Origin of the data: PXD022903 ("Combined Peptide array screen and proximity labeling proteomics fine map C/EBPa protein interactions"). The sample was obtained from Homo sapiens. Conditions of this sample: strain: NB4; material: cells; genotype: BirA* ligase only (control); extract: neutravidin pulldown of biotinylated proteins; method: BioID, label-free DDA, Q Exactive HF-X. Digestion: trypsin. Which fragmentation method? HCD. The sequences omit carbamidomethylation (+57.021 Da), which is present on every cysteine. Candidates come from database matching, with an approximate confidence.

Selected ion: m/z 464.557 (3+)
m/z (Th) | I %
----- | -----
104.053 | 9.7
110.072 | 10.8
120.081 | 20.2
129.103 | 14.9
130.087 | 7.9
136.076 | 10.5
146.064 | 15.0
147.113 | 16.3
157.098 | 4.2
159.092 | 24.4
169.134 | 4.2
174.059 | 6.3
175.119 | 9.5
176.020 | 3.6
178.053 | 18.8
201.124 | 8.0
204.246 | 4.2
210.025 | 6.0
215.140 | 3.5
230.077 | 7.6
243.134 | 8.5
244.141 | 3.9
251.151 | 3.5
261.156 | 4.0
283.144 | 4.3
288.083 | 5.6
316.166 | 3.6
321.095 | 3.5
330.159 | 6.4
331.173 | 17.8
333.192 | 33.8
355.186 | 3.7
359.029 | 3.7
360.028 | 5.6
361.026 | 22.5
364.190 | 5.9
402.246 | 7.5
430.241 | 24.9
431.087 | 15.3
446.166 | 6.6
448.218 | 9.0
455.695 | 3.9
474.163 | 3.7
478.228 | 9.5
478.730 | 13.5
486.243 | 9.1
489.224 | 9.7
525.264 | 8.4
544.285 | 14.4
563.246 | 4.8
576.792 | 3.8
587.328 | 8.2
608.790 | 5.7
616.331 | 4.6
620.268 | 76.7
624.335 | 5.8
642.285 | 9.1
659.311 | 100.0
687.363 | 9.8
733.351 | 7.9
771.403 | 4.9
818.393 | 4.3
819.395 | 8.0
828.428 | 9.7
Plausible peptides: {"RSSVNDIGDDWK": "very high"}
Modified residues: none; Molecular formula: C58H90N18O22; Share of listed intensity explained: 54%; Bonds covered: 10 of 11; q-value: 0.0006; Species: Gallus gallus; Peptide ends: one end was not made by the enzyme; Order not fixed by the main ion series: R1-S2
Peak labels: 129.103 = y1-H2O | 130.087 = y1-NH3 | 147.113 = y1 | 159.092 = imm(W) | 230.077 = internal ND | 244.141 = b2 | 288.083 = internal GDD | 316.166 = y2-NH3 | 330.159 = b6 2+ | 331.173 = b3 | 333.192 = y2 | 402.246 = a4 | 430.241 = b4 | 448.218 = y3 | 474.163 = internal GDDW | 544.285 = b5 | 563.246 = y4 | 620.268 = y5 | 642.285 = b6-NH3 | 659.311 = b6 | 733.351 = y6